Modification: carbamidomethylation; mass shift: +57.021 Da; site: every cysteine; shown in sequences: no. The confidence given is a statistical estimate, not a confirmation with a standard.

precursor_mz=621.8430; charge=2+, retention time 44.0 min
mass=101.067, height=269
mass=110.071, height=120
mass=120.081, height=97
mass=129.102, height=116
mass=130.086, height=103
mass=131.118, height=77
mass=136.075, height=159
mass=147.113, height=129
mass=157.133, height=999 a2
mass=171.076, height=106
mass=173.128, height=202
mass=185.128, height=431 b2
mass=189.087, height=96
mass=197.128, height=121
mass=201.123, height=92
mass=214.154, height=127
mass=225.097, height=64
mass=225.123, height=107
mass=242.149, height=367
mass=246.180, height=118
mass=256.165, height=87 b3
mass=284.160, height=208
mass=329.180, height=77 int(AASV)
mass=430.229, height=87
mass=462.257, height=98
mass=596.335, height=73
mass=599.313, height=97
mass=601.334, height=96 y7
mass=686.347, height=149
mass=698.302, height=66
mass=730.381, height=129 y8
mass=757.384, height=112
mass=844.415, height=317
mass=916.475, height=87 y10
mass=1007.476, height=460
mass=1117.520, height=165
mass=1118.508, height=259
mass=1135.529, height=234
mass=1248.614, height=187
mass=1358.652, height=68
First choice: LAAASVEAAAAAAR (fairly high, 90%)
Molecular formula: C52H91N17O18
Monoisotopic mass: 1241.6728 Da
Intensity explained: 27%
Backbone bonds with an ion: 5 of 13
Source protein: UvrABC system protein C (uvrC, A0AA87NLY0)
Location: 679-692
Residues whose order the peaks leave open: L1-A2, S5-V6, A8-R14
Probably mixed in: ALTSLQIQYSASHSEVK, 3+, precursor 621.33. Ions: 147.113 is y1 | 246.180 is y2 | 462.257 is y4 | 599.313 is y5 | 686.347 is y6 | 757.384 is y7 | 844.415 is y8 | 1007.476 is y9 | 1135.529 is y10 | 1248.614 is y11

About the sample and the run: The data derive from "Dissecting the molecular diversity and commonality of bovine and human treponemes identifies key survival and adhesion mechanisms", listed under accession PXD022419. The enzyme used for digestion was trypsin. The mass spectrometer was Q Exactive.